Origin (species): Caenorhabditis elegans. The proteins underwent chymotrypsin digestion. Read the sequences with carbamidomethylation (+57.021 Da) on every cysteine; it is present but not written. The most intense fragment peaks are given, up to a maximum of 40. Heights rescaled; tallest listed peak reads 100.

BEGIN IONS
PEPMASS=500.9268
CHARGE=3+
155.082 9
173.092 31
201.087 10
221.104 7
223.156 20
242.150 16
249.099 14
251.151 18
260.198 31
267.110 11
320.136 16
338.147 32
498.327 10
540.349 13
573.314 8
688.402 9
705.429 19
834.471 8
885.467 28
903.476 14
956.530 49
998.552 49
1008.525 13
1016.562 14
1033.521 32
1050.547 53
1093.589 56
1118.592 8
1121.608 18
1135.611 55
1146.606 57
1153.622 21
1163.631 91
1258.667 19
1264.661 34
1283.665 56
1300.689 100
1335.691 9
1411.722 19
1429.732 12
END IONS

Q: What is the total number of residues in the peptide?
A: Number of residues: 12.

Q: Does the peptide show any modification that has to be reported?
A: Modifications to report: none.

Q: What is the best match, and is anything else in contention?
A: AEHLSEEARRRF (confident)

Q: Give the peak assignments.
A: a2 = 173.092, b2 = 201.087, int. HL-28 = 223.156, int. EH-18 = 249.099, int. HL = 251.151, int. EH = 267.110, b3-18 = 320.136, b3 = 338.147, int. ARRR = 540.349, y9-18^2 = 573.314, y5-17 = 688.402, y5 = 705.429, y6 = 834.471, y8-17 = 1033.521, y8 = 1050.547, y9-17 = 1146.606, y9 = 1163.631, y10-17 = 1283.665, y10 = 1300.689, b11 = 1335.691, y11-18 = 1411.722, y11 = 1429.732

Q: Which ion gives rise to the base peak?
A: m/z: 1300.689 | Ion: y10 | Description: the last 10 residues (HLSEEARRRF), charge 1+